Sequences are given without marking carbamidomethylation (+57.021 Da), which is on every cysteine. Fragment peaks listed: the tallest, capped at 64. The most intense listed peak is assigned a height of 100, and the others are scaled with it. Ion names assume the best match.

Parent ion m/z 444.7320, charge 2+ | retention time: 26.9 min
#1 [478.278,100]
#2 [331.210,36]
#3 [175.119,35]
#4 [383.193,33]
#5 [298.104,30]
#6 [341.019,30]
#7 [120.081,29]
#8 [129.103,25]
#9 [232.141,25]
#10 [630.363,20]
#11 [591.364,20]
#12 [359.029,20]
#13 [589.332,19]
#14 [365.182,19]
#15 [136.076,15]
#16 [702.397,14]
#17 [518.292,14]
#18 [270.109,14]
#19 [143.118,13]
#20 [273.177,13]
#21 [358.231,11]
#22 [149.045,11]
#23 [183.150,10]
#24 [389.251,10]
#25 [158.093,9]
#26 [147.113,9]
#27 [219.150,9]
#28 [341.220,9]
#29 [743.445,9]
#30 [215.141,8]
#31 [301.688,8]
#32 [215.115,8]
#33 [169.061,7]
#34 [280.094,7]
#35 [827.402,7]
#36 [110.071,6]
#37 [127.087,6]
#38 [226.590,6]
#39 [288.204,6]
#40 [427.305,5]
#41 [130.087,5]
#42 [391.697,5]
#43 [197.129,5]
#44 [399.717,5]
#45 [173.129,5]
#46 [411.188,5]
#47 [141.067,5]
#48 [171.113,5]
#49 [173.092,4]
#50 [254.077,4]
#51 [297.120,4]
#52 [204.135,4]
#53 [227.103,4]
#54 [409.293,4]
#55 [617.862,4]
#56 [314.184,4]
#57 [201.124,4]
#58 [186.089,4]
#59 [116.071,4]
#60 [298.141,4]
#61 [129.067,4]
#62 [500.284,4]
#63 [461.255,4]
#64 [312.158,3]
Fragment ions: 175.12 [y1 +R] | 232.14 [y2 +G] | 331.21 [y3 +V] | 478.28 [y4 +F] | 591.36 [y5 +L] | 169.06 [b2 +AN[Ammonia-loss]] | 298.10 [b3 +E] | 411.19 [b4 +L] | 158.09 [y1-NH3] | 215.12 [y2-NH3] | 314.18 [y3-NH3] | 461.26 [y4-NH3] | 702.40 [y6-H2O] | 280.09 [b3-H2O] | 141.07 [a2] | 270.11 [a3] | 383.19 [a4] | 120.08 [imm F]
Match: AN[Ammonia-loss]ELFVGR, fair

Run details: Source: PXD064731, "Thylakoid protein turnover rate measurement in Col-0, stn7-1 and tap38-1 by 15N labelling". Sample origin: Arabidopsis thaliana. Experimental condition: strain: Col-0; genotype: wild type; treatment: 15N metabolic labelling. Peptides were generated by digestion with trypsin. For these measurements the instrument was Orbitrap Exploris 240 and fragmentation was done by HCD.